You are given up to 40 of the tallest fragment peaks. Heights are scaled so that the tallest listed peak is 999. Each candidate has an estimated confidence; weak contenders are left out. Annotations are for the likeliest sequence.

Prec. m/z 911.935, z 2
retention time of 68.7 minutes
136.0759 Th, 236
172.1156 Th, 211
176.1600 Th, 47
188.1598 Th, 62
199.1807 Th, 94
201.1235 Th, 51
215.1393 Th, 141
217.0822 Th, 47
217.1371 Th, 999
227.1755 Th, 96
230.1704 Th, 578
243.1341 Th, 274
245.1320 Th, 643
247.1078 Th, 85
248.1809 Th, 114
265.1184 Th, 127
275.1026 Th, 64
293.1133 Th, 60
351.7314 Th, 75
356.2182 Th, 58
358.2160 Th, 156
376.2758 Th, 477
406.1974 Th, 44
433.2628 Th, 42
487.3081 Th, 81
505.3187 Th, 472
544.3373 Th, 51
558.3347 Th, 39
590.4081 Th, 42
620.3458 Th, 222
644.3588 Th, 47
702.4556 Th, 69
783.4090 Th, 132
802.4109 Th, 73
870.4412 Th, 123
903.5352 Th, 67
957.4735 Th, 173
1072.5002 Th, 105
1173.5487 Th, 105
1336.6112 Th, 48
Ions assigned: 376.2758 [y1 +K[+229.1629]], 505.3187 [y2 +E], 620.3458 [y3 +D], 783.4090 [y4 +Y], 870.4412 [y5 +S], 957.4735 [y6 +S], 1072.5002 [y7 +D], 1173.5487 [y8 +T], 1336.6112 [y9 +Y], 245.1320 [b2 +ML], 358.2160 [b3 +L], 487.3081 [y2-H2O], 217.1371 [a2], 199.1807 [internal LL-CO], 215.1393 [internal LE-CO], 217.0822 [internal TD], 227.1755 [internal LL], 243.1341 [internal LE], 247.1078 [internal YT-H2O], 265.1184 [internal YT], 275.1026 [internal EY-H2O], 293.1133 [internal EY], 356.2182 [internal LLE], 406.1974 [internal LEY], 136.0759 [Y immonium], 230.1704 [intact tag]
Best hit: MLLEYTDSSYDEK[+229.1629]
How sure: very strong, 99%
Chemical formula: C77[13C]4H124N15[15N]O29S
Monoisotopic mass: 1821.8545 Da
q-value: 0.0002
Organism: Mus musculus

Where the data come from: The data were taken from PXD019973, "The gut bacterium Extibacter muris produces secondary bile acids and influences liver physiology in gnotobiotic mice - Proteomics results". In terms of species, the sample is from Mus musculus. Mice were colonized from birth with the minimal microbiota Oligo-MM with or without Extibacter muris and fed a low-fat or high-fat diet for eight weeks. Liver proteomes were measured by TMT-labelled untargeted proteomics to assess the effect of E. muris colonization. Conditions of this sample: material: liver. Proteolytic enzyme: trypsin. Spectra from Q Exactive HF.